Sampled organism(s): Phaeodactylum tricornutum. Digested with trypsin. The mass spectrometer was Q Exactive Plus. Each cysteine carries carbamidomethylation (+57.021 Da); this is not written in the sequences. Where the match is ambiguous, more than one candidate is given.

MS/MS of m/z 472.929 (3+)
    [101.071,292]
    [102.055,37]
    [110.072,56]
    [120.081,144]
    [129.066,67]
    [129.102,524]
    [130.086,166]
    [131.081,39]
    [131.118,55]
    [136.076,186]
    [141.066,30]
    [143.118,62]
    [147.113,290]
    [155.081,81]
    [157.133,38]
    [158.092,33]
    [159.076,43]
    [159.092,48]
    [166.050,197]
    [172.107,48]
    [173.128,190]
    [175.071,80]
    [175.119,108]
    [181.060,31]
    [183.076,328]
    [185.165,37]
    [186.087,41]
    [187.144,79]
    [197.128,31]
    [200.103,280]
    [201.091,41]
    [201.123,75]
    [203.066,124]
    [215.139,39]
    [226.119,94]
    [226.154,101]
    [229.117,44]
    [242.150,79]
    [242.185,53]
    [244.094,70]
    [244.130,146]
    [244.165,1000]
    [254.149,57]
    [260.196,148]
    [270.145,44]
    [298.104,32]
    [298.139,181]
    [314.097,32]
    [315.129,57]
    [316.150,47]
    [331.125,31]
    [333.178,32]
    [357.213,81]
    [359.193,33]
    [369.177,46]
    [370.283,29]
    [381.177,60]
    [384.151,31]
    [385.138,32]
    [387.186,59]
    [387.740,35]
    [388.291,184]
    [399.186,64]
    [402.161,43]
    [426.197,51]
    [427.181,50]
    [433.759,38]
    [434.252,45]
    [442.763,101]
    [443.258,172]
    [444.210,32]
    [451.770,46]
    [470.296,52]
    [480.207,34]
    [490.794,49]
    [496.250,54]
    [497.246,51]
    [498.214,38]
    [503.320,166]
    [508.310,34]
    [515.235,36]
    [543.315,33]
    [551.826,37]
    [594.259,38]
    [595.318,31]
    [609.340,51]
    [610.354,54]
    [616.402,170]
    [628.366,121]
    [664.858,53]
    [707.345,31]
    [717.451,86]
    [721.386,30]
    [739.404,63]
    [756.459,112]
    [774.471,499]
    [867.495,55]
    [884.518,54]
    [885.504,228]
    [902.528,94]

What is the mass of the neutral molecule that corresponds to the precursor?
1415.765 Da, from (m/z − 1.00728) × 3.

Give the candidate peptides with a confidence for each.
AQDSLQGTLDKLK
Probability correct: 99%

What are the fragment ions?
y1-H2O 129.102; y7 774.471; b2-NH3 183.076; immonium Q 101.071; y1 147.113; b2 200.103; y8-NH3 885.504; y3 388.291; int DSL-H2O 298.139; y8-NH3²⁺ 443.258; y5 616.402; y1-NH3 130.086; y4 503.320; y2 260.196; y7-H2O 756.459; y8-H2O²⁺ 442.763; y8 902.528; y6 717.451; int LDK 357.213; int GTLD 387.186; b3 315.129; y8-H2O 884.518; y12-NH3²⁺ 664.858; y2-H2O 242.185; int LDKL 470.296; y11²⁺ 609.340; a2 172.107; int DSL 316.150; y8²⁺ 451.770; b4 402.161; b5-NH3 498.214; y10²⁺ 551.826; y7²⁺ 387.740; y9²⁺ 508.310; y10-NH3²⁺ 543.315; b3-NH3 298.104; b4-NH3 385.138; int QDSL 444.210; int QDS 331.125; b4-H2O 384.151; y3-H2O 370.283

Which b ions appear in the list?
b2, b3 and b4.